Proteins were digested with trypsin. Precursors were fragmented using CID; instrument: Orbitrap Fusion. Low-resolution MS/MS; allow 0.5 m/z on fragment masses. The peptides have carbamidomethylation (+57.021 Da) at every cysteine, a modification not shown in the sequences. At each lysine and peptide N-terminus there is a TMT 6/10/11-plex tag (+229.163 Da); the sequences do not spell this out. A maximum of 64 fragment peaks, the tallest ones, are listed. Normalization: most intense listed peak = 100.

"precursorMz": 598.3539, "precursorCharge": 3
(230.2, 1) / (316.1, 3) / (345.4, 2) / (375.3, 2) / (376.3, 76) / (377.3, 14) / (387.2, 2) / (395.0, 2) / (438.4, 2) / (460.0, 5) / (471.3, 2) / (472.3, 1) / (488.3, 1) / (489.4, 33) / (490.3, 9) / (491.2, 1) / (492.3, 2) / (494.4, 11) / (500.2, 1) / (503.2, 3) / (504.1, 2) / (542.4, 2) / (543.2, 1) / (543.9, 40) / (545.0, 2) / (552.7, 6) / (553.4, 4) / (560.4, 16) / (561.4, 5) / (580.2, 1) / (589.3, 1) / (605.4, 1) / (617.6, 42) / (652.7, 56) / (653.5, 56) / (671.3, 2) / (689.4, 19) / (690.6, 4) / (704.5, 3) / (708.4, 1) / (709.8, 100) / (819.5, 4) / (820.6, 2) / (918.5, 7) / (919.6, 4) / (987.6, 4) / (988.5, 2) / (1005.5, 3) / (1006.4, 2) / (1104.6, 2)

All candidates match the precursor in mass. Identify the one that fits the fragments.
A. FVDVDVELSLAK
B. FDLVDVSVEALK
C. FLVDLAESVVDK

FDLVDVSVEALK, option B. Matching the b and y ions to the spectrum gives 8 for A, 16 for B and 13 for C.

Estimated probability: 99%
Annotation: 345.4 y4++; 376.3 y1; 460.0 b6++; 489.4 y2; 490.3 y2 isotope; 492.3 b2; 494.4 b7-H2O++; 503.2 b7++; 543.9 b8-H2O++; 560.4 y3; 561.4 y3 isotope; 605.4 b3; 617.6 b9++; 652.7 b10++; 689.4 y4; 704.5 b4; 709.8 b11++; 819.5 b5; 820.6 b5 isotope; 918.5 b6; 919.6 b6 isotope; 987.6 b7-H2O; 988.5 b7-H2O isotope; 1005.5 b7; 1006.4 b7 isotope; 1104.6 b8